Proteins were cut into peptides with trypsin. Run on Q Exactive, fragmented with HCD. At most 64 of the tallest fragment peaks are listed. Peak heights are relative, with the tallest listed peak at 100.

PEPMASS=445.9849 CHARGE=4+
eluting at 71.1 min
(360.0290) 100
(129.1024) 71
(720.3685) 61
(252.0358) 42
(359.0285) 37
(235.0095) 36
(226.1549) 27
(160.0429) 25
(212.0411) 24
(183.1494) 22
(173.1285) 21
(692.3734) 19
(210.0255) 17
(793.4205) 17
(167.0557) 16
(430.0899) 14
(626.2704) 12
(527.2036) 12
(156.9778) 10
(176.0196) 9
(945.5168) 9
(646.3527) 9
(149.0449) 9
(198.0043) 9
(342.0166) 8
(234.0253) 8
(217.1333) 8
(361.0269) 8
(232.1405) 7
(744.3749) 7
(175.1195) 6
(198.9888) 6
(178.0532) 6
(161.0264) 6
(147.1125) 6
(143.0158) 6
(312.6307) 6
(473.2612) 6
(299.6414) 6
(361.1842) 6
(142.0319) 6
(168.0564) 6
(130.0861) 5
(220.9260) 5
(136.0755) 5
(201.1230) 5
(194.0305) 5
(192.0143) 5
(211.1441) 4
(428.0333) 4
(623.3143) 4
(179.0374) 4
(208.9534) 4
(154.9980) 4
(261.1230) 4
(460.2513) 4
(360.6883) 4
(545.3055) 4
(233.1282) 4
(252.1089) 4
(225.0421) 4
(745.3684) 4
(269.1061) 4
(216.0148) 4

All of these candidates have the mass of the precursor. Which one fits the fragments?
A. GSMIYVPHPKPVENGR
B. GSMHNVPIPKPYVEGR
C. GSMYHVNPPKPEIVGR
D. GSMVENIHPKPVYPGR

B, which is GSMHNVPIPKPYVEGR. Match counts for b and y ions: 2 for A, 11 for B, 2 for C and 2 for D.

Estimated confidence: high, 99%
Annotated peaks:
- 136.0755: immonium Y
- 175.1195: y1
- 232.1405: y2
- 360.6883: y6 2+
- 361.1842: y3
- 460.2513: y4
- 473.2612: y8 2+
- 527.2036: b5
- 623.3143: y5
- 626.2704: b6
- 720.3685: y6
- 945.5168: y8